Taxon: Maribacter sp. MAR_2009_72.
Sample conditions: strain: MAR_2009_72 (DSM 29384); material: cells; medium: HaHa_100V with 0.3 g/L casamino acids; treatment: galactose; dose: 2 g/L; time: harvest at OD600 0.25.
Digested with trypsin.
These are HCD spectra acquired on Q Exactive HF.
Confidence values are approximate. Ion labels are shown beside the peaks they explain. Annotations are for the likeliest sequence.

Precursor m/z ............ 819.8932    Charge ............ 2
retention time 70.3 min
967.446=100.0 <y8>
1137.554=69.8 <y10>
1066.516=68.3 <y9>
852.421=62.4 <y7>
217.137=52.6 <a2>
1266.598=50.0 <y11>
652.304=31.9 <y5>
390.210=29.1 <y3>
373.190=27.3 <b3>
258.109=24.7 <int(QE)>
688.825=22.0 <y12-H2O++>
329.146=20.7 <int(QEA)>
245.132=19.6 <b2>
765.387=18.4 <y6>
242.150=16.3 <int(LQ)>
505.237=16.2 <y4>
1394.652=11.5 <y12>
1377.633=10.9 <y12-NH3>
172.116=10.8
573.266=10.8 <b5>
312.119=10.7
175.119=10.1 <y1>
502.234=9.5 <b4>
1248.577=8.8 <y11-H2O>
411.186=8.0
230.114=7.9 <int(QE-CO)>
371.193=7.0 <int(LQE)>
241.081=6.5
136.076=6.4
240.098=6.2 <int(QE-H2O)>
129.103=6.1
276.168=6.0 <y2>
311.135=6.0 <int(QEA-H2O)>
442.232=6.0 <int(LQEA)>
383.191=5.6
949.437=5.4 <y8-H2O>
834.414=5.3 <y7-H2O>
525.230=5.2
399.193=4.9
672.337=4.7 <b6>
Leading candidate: MLQEAVDSLFDNTR
Match probability: 99%
PTMs: none; Calculated monoisotopic mass: 1637.7719 Da; Precursor error: -0.0 ppm; Matched intensity: 92%; Backbone bonds with an ion: 12 of 13; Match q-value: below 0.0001